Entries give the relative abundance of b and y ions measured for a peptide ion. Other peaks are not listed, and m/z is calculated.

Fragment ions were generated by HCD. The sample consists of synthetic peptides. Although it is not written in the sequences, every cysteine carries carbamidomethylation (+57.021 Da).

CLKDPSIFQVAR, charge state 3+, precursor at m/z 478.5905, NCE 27
- 175.119 (80) (y1)
- 237.145 (20) (y4²⁺)
- 246.156 (120) (y2)
- 274.122 (40) (b2)
- 307.652 (20) (b5²⁺)
- 310.679 (220) (y5²⁺)
- 345.224 (440) (y3)
- 351.168 (80) (b6²⁺)
- 367.221 (20) (y6²⁺)
- 402.217 (30) (b3)
- 407.710 (30) (b7²⁺)
- 459.264 (10) (y8²⁺)
- 473.283 (639) (y4)
- 481.244 (30) (b8²⁺)
- 517.244 (140) (b4)
- 545.273 (20) (b9²⁺)
- 580.825 (20) (y10²⁺)
- 614.297 (20) (b5)
- 620.352 (999) (y5)
- 630.326 (20) (b11²⁺)
- 701.329 (490) (b6)
- 733.436 (110) (y6)
- 814.413 (360) (b7)
- 961.481 (30) (b8)

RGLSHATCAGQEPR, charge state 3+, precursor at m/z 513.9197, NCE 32
- 175.119 (100) (y1)
- 272.172 (819) (y2)
- 276.156 (999) (b5²⁺)
- 311.675 (500) (b6²⁺)
- 327.214 (50) (b3)
- 362.198 (410) (b7²⁺)
- 401.214 (70) (y3)
- 409.185 (80) (y7²⁺)
- 414.246 (270) (b4)
- 442.214 (220) (b8²⁺)
- 477.732 (140) (b9²⁺)
- 506.243 (90) (b10²⁺)
- 529.273 (70) (y4)
- 551.305 (480) (b5)
- 570.272 (150) (b11²⁺)
- 586.294 (609) (y5)
- 622.342 (180) (b6)
- 634.794 (130) (b12²⁺)
- 657.331 (619) (y6)
- 683.320 (40) (b13²⁺)
- 723.390 (70) (b7)
- 817.362 (669) (y7)
- 918.410 (599) (y8)
- 989.447 (190) (y9)
- 1011.479 (60) (b10)

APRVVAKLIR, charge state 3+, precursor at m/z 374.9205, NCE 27
- 175.119 (170) (y1)
- 201.147 (60) (y3²⁺)
- 212.637 (30) (b4²⁺)
- 262.171 (50) (b5²⁺)
- 265.195 (110) (y4²⁺)
- 288.203 (330) (y2)
- 297.690 (20) (b6²⁺)
- 300.713 (70) (y5²⁺)
- 325.198 (40) (b3)
- 361.737 (40) (b7²⁺)
- 401.287 (999) (y3)
- 418.279 (110) (b8²⁺)
- 424.267 (200) (b4)
- 477.832 (60) (y8²⁺)
- 523.335 (390) (b5)
- 526.359 (519) (y9²⁺)
- 529.382 (330) (y4)
- 594.372 (559) (b6)
- 600.419 (270) (y5)
- 699.488 (20) (y6)
- 722.467 (110) (b7)

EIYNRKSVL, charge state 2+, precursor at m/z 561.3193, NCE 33
- 132.102 (70) (y1)
- 231.170 (90) (y2)
- 243.134 (170) (b2)
- 358.724 (30) (y6²⁺)
- 440.256 (330) (y7²⁺)
- 446.238 (170) (b7²⁺)
- 446.297 (30) (y4)
- 495.772 (240) (b8²⁺)
- 496.798 (160) (y8²⁺)
- 602.398 (70) (y5)
- 676.341 (40) (b5)
- 716.441 (250) (y6)
- 804.436 (160) (b6)
- 879.505 (999) (y7)
- 891.468 (100) (b7)
- 990.537 (30) (b8)
- 992.589 (40) (y8)

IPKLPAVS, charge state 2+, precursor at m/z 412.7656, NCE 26
- 106.050 (380) (y1)
- 205.118 (160) (y2)
- 211.144 (120) (b2)
- 310.710 (150) (b6²⁺)
- 339.239 (100) (b3)
- 356.224 (839) (y7²⁺)
- 360.244 (190) (b7²⁺)
- 373.208 (290) (y4)
- 452.323 (110) (b4)
- 614.387 (90) (y6)
- 620.413 (999) (b6)
- 711.440 (949) (y7)
- 719.481 (350) (b7)

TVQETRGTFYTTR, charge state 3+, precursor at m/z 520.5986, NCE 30
- 175.119 (30) (y1)
- 201.123 (80) (b2)
- 377.214 (20) (y3)
- 501.262 (10) (y8²⁺)
- 540.278 (30) (y4)
- 551.786 (100) (y9²⁺)
- 616.307 (160) (y10²⁺)
- 680.336 (999) (y11²⁺)
- 687.346 (20) (y5)
- 729.870 (50) (y12²⁺)
- 845.415 (20) (y7)

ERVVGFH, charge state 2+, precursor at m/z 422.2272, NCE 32
- 156.077 (999) (y1)
- 286.151 (80) (b2)
- 303.145 (50) (y2)
- 357.706 (80) (y6²⁺)
- 360.167 (70) (y3)
- 385.219 (30) (b3)
- 459.235 (50) (y4)
- 484.288 (40) (b4)
- 541.309 (280) (b5)
- 558.303 (20) (y5)
- 688.378 (360) (b6)

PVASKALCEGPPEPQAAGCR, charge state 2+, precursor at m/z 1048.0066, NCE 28
- 175.119 (150) (y1)
- 197.128 (50) (b2)
- 268.166 (125) (b3)
- 355.198 (150) (b4)
- 392.171 (237) (y3)
- 463.208 (175) (y4)
- 483.293 (425) (b5)
- 534.245 (162) (y5)
- 554.330 (387) (b6)
- 667.414 (549) (b7)
- 759.357 (974) (y7)
- 827.444 (275) (b8)
- 870.911 (112) (y16²⁺)
- 914.427 (350) (y17²⁺)
- 949.946 (462) (y18²⁺)
- 956.487 (674) (b9)
- 985.452 (137) (y9)
- 999.480 (37) (y19²⁺)
- 1013.508 (874) (b10)
- 1082.505 (999) (y10)
- 1110.561 (37) (b11)
- 1139.526 (937) (y11)
- 1268.569 (325) (y12)
- 1336.657 (375) (b13)
- 1428.599 (412) (y13)
- 1541.683 (175) (y14)
- 1612.721 (212) (y15)

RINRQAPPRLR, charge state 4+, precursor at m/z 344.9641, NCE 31
- 175.119 (519) (y1)
- 213.475 (20) (y5³⁺)
- 223.470 (30) (b5³⁺)
- 247.149 (20) (b6³⁺)
- 270.192 (160) (b2)
- 270.672 (290) (b4²⁺)
- 271.182 (140) (y4²⁺)
- 288.203 (270) (y2)
- 319.708 (609) (y5²⁺)
- 331.874 (20) (y8³⁺)
- 334.701 (539) (b5²⁺)
- 355.227 (390) (y6²⁺)
- 363.884 (240) (b9³⁺)
- 369.888 (250) (y9³⁺)
- 370.220 (999) (b6²⁺)
- 384.235 (140) (b3)
- 401.579 (40) (b10³⁺)
- 407.583 (559) (y10³⁺)
- 418.746 (60) (b7²⁺)
- 419.256 (250) (y7²⁺)
- 467.272 (80) (b8²⁺)
- 540.336 (80) (b4)
- 541.357 (90) (y4)
- 554.328 (20) (y9²⁺)
- 638.410 (60) (y5)

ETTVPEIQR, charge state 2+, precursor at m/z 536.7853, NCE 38
- 175.119 (190) (y1)
- 231.098 (50) (b2)
- 303.178 (60) (y2)
- 321.682 (190) (y5²⁺)
- 332.145 (40) (b3)
- 416.262 (220) (y3)
- 545.304 (90) (y4)
- 642.357 (999) (y5)
- 741.425 (60) (y6)
- 842.473 (100) (y7)

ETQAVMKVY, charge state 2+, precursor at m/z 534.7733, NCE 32
- 182.081 (999) (y1)
- 231.098 (70) (b2)
- 281.150 (150) (y2)
- 320.180 (80) (y5²⁺)
- 359.156 (100) (b3)
- 409.245 (390) (y3)
- 430.193 (130) (b4)
- 470.252 (30) (y8²⁺)
- 540.285 (420) (y4)
- 639.353 (210) (y5)
- 710.391 (240) (y6)
- 838.449 (80) (y7)
- 887.466 (110) (b8)

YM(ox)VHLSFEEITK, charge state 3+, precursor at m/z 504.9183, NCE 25
- 147.113 (110) (y1)
- 248.160 (150) (y2)
- 274.120 (80) (b4²⁺)
- 311.106 (130) (b2)
- 330.662 (150) (b5²⁺)
- 361.245 (90) (y3)
- 374.178 (230) (b6²⁺)
- 383.703 (80) (y6²⁺)
- 410.174 (40) (b3)
- 427.219 (30) (y7²⁺)
- 447.713 (30) (b7²⁺)
- 483.761 (70) (y8²⁺)
- 490.287 (180) (y4)
- 512.234 (70) (b8²⁺)
- 547.233 (420) (b4)
- 552.290 (210) (y9²⁺)
- 576.755 (80) (b9²⁺)
- 601.824 (549) (y10²⁺)
- 619.330 (260) (y5)
- 633.297 (20) (b10²⁺)
- 660.317 (50) (b5)
- 675.342 (999) (y11²⁺)
- 683.821 (20) (b11²⁺)
- 747.349 (70) (b6)
- 766.398 (320) (y6)
- 853.430 (420) (y7)
- 894.418 (20) (b7)
- 966.514 (120) (y8)
- 1023.460 (20) (b8)
- 1103.573 (20) (y9)
- 1152.503 (70) (b9)

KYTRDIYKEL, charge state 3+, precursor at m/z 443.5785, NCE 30
- 132.102 (626) (y1)
- 261.145 (93) (y2)
- 292.166 (186) (b2)
- 332.674 (40) (b5²⁺)
- 389.239 (147) (y3)
- 470.748 (226) (b7²⁺)
- 519.285 (333) (y8²⁺)
- 534.795 (200) (b8²⁺)
- 552.303 (107) (y4)
- 599.317 (226) (b9²⁺)
- 600.817 (999) (y9²⁺)
- 664.341 (53) (b5)
- 777.425 (186) (b6)
- 940.489 (573) (b7)